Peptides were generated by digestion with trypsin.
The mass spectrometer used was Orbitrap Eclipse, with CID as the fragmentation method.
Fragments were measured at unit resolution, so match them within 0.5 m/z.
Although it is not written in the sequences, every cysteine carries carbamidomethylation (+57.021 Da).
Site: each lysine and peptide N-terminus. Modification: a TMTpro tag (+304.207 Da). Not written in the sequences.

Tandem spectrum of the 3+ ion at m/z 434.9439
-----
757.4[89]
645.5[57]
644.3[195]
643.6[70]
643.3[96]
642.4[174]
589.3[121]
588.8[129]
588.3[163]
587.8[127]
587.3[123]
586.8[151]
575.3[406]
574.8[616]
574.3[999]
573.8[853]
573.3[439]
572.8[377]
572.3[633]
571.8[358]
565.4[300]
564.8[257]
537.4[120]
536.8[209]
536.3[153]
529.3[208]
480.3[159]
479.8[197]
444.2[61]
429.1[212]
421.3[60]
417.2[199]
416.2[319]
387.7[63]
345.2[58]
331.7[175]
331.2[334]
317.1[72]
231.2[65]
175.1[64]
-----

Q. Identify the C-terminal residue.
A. Arginine, i.e. R.

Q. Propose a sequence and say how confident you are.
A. {"RAELIAIGR": "very high, 99%"}

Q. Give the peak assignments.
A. 175.1 is y1, 345.2 is y3, 416.2 is y4, 529.3 is y5, 642.4 is y6, 231.2 is b1 2+, 331.2 is b3 2+, 387.7 is b4 2+, 444.2 is b5 2+, 479.8 is b6 2+, 536.8 is b7 2+, 564.8 is b8 2+, 644.3 is b3-NH3, 429.1 is p-H2O 3+, 643.3 is y6 13C, 645.5 is b3-NH3 13C

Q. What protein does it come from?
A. Transcriptional regulator, TetR family (KY5_1173c, A0A291Q383), residues 16 to 24.

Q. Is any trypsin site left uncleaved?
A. 1, located after R1.

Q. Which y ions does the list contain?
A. y1, y3, y4, y5 and y6.

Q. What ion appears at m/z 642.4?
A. The identity of the m/z 642.4 peak is y6: the last 6 residues (LIAIGR), charge 1+.